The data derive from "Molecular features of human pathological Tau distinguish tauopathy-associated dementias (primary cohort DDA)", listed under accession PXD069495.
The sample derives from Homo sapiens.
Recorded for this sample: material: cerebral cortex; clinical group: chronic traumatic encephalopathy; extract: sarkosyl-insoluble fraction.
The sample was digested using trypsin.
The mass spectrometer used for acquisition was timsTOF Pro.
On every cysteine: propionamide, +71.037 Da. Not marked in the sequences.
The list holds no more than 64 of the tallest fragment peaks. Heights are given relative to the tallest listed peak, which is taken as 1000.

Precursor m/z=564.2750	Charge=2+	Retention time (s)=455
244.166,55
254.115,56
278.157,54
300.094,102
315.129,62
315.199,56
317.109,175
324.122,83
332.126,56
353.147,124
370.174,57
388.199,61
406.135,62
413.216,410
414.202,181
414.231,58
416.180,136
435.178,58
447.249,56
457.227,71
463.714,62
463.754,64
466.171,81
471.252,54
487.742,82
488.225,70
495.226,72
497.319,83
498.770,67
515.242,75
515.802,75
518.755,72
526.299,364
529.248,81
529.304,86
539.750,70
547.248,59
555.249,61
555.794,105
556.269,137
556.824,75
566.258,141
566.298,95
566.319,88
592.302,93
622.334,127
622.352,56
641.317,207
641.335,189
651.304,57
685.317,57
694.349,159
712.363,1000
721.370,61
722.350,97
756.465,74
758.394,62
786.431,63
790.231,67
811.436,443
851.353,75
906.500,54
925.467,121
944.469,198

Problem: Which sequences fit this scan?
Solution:
- SDNVADLHEK (0.99)

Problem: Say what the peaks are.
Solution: 712.363 y6 | 811.436 y7 | 413.216 y3 | 526.299 y4 | 641.317 y5 | 317.109 b3 | 694.349 y6-H2O | 416.180 b4 | 925.467 y8

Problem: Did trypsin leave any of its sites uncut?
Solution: Count: 0.

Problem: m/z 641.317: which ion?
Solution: m/z 641.317 is identified as y5, representing the last 5 residues (DLHEK), charge 1+.